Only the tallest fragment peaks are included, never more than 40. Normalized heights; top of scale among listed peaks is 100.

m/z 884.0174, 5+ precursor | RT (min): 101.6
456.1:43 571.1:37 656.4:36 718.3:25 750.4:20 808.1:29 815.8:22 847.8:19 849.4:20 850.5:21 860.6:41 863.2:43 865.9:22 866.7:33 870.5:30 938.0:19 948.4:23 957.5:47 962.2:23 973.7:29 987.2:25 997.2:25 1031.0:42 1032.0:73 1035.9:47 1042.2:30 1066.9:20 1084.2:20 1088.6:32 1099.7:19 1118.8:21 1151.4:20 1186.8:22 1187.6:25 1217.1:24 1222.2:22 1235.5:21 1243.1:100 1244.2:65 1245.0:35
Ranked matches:
1) LKPESMYETWEDDLDGIHIVAFAEEADPDGYEFLETLK - good, 90%
Mods: none | Theoretical neutral mass: 4415.0355 Da | Mass error: +3.4 ppm | Matched intensity: 15% | Bond coverage: 6 of 37 | Order not shown by the fragments: L1-Y7, E8-V20, F22-D27, P28-D29, G30-E32, F33-K38
Explained peaks:
456.1 43 n/a
571.1 37 n/a
656.4 36 y11++
718.3 25 n/a
750.4 20 y6
808.1 29 n/a
815.8 22 n/a
847.8 19 n/a
849.4 20 b7
850.5 21 n/a
860.6 41 n/a
863.2 43 n/a
865.9 22 n/a
866.7 33 n/a
870.5 30 n/a
938.0 19 n/a
948.4 23 n/a
957.5 47 n/a
962.2 23 n/a
973.7 29 n/a
987.2 25 n/a
997.2 25 n/a
1031.0 42 n/a
1032.0 73 n/a
1035.9 47 b27+++
1042.2 30 n/a
1066.9 20 n/a
1084.2 20 n/a
1088.6 32 n/a
1099.7 19 y9
1118.8 21 n/a
1151.4 20 n/a
1186.8 22 b20++
1187.6 25 n/a
1217.1 24 n/a
1222.2 22 b21++
1235.5 21 n/a
1243.1 100 n/a
1244.2 65 n/a
1245.0 35 n/a

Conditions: For digestion, trypsin was used. For these spectra the fragmentation method was CID. Fragment masses are of low resolution, good to about 0.5 m/z.